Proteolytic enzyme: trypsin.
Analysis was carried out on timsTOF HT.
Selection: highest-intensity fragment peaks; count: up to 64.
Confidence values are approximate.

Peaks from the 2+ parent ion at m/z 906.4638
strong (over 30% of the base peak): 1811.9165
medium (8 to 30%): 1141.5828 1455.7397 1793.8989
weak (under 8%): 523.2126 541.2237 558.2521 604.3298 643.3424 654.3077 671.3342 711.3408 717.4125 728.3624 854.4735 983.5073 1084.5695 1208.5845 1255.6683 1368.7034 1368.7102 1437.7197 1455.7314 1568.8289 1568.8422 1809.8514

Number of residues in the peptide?
Length: 17 residues.

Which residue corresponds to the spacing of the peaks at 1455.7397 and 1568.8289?
The two peaks differ by 113.0892; this matches leucine or isoleucine (L/I), residue mass 113.0841.

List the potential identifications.
- GGEISNLGTEHISQLEK	very high

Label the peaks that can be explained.
b6-NH3 541.2237
b6 558.2521
y5 604.3298
a7 643.3424
b7-NH3 654.3077
b7 671.3342
y6 717.4125
b8 728.3624
y7 854.4735
y8 983.5073
y9 1084.5695
y10 1141.5828
b12 1208.5845
y12 1368.7102
y13-H2O 1437.7197
y13 1455.7397
y14 1568.8289
prec 1811.9165

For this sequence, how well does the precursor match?
Calc. m/z 906.4603, error +3.8 ppm.

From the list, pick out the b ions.
b6, b7, b8 and b12.

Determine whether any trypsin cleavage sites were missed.
No.